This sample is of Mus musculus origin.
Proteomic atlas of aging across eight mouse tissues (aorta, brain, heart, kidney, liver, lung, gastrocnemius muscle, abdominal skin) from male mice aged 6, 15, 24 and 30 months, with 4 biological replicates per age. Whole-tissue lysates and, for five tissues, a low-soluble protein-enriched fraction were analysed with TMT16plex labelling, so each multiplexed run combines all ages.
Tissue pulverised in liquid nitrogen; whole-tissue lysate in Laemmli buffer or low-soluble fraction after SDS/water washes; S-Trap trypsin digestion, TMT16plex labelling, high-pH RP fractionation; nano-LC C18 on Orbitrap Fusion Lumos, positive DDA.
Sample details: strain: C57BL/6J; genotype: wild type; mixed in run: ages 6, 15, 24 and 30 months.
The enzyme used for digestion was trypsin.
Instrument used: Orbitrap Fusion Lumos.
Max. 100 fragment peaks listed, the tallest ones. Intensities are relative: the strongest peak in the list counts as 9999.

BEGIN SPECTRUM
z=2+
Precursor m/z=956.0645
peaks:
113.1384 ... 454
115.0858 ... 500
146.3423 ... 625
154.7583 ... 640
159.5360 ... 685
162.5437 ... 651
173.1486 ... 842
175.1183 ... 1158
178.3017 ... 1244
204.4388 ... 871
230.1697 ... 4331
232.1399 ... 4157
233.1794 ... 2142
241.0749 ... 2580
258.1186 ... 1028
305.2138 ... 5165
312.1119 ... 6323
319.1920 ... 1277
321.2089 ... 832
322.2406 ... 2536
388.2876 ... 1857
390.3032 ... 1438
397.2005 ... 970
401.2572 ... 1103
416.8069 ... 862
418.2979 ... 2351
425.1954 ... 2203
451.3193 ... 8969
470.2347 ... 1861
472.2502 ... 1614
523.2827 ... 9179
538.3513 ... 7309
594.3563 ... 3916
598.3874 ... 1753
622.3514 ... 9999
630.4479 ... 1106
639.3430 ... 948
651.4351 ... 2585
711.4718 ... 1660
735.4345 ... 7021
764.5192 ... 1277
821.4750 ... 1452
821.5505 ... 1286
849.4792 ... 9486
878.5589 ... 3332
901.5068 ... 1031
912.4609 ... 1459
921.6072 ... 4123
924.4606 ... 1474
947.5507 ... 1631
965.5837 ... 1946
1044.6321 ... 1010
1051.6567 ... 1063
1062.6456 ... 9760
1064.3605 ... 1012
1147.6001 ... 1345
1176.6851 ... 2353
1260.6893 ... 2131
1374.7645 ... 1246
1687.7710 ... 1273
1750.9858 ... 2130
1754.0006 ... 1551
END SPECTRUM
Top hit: [TMTpro]-W[Dioxidation]VINPSGGLISK[TMTpro]
Est. probability: 0.90
Elemental formula: C75[13C]14H145N17[15N]4O24
Calculated mass: 1910.1122 Da
Bonds covered: 9 of 11
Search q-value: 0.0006
Source protein: Sterol carrier protein 2 (Scp2, P32020)
Organism: Mus musculus
Residues the ladder does not order: P5-S6
Peaks accounted for: 451.3193 (y1), 538.3513 (y2), 651.4351 (y3), 764.5192 (y4), 878.5589 (y6), 1062.6456 (y8), 1176.6851 (y9), 523.2827 (b1), 622.3514 (b2), 735.4345 (b3), 849.4792 (b4), 1147.6001 (b8), 1260.6893 (b9), 1044.6321 (y8-H2O), 594.3563 (a2), 947.5507 (precursor-NH3 2+), 305.2138 (whole tag)